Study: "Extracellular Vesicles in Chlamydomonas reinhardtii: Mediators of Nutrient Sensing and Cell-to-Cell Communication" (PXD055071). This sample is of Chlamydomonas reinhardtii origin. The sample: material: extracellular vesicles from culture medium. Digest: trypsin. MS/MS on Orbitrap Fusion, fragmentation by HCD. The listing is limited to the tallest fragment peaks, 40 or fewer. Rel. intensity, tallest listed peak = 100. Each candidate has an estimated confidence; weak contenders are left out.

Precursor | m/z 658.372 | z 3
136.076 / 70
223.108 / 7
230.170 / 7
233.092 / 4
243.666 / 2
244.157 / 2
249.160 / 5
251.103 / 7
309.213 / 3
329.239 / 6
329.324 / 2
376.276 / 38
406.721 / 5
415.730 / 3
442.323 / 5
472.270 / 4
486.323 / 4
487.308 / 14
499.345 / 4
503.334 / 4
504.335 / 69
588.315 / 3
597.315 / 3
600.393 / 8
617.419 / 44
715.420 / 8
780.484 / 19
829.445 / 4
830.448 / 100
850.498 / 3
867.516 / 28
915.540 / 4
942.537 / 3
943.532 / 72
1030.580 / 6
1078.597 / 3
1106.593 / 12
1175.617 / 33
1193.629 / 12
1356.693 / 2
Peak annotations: y1+ +K[+229.1629] 376.276, y2+ +Q 504.335, y3+ +L 617.419, y3++ 309.213, y4+ +Y 780.484, y5+ +S 867.516, y6+ +Y 1030.580, b1+ +[+229.1629]-V 329.239, b2+ +L 442.323, b3+ +G 499.345, b4+ +T 600.393, b5+ +D 715.420, b6+ +D 830.448, b7+ +L 943.532, b8+ +Y 1106.593, b9+ +S 1193.629, b10+ +Y 1356.693, y2-H2O+ 486.323, y2-NH3+ 487.308, y2-NH3++ 244.157, b9-H2O+ 1175.617, a7+ 915.540, a8+ 1078.597, internal-YS-CO 223.108, internal-YS-H2O 233.092, internal-YS 251.103, immonium Y 136.076, whole tag 230.170
Matches:
  [+229.1629]-VLGTDDLYSYLQK[+229.1629] | near certain
Modifications: a TMT 6/10/11-plex tag on the N-terminus and a TMT 6/10/11-plex tag on K13
Elemental formula: C85[13C]8H147N17[15N]2O27
Calculated mass: 1972.0923 Da
Share of listed intensity explained: 94%
Cleavages seen: 12 of 12
Residues the ladder does not order: none